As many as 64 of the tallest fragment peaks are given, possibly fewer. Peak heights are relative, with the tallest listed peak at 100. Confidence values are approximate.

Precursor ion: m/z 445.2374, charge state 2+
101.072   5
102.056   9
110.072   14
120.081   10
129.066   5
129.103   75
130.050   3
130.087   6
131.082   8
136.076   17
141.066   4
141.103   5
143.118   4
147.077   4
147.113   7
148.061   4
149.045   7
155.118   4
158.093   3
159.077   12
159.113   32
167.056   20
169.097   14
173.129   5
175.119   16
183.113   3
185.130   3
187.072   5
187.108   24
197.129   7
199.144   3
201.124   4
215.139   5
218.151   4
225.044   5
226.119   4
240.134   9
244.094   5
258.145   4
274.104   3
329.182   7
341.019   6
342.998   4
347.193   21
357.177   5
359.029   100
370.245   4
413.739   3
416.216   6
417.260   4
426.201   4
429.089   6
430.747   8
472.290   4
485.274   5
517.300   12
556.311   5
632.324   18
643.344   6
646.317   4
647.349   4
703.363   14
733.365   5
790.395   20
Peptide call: VSADGLKAE 0.99
Monoisotopic mass: 888.4553 Da; Error: +5.6 ppm; Share of listed intensity explained: 32%; Backbone bonds with an ion: 6 of 8; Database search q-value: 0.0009; Order taken from the database: G5-L6, K7-A8
What each peak is: 102.056 is imm E; 130.050 is y1-H2O; 148.061 is y1; 159.113 is a2; 169.097 is b2-H2O; 187.108 is b2; 240.134 is b3-H2O; 244.094 is int(ADG); 258.145 is b3; 274.104 is int(SAD); 329.182 is y3-H2O; 347.193 is y3; 357.177 is int(ADGL); 370.245 is int(GLKA); 517.300 is y5; 632.324 is y6; 703.363 is y7; 790.395 is y8

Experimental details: The peptides come from proteins digested with trypsin. MS/MS on Q Exactive, fragmentation by HCD.